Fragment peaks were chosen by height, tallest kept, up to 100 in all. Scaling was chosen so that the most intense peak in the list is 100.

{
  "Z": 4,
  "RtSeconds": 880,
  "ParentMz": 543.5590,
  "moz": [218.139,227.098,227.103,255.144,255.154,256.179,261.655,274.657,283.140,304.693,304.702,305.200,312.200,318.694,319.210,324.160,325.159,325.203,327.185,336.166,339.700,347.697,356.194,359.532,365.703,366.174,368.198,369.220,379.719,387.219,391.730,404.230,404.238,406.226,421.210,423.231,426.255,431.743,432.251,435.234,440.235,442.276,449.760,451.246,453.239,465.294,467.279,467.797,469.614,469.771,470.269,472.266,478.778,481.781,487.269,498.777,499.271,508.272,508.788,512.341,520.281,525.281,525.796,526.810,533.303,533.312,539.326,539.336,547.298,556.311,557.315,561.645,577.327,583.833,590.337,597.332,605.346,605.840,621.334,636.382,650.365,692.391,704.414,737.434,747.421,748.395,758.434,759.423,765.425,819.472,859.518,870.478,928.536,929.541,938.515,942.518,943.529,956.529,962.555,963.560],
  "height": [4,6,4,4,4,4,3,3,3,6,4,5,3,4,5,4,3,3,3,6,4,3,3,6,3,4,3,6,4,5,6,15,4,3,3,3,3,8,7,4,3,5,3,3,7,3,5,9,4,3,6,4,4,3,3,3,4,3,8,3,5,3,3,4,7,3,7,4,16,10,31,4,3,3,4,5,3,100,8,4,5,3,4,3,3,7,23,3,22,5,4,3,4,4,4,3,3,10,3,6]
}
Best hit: KKNAPPEPVPPPRAAPAPTHV
Assignment confidence: confident
Mods: none
Chemical formula: C99H159N29O26
Precursor error: +2.7 ppm
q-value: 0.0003
Order not fixed by the main ion series: K1-A4, P12-R13, P16-A17, H20-V21
Fragment assignments: int(PE) (227.10), y2 (255.14), b5-NH3++ (261.66), int(NAP) (283.14), b6++ (318.69), int(PTH) (336.17), y3 (356.19), y12+++ (404.23), int(PPEP) (421.21), b8-NH3++ (423.23), b8++ (431.74), y4-H2O (435.23), b4 (442.28), y9-H2O++ (451.25), y4 (453.24), b13+++ (470.27), b9-H2O++ (472.27), y10++ (508.79), b5 (539.33), y11++ (557.32), y17+++ (577.33), int(PPPRAA) (590.34), y12-NH3++ (597.33), y12++ (605.84), y6 (621.33), b6 (636.38), a7 (737.43), b7-H2O (747.42), b7-NH3 (748.40), y15-H2O++ (759.42), b7 (765.43), b9-H2O (943.53)

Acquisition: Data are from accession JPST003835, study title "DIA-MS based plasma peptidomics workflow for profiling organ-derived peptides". Sample: Mus musculus. Sample conditions: material: hippocampus; extract: endogenous peptide extract. No protease was added before measurement. Measurements were performed with timsTOF HT as the instrument.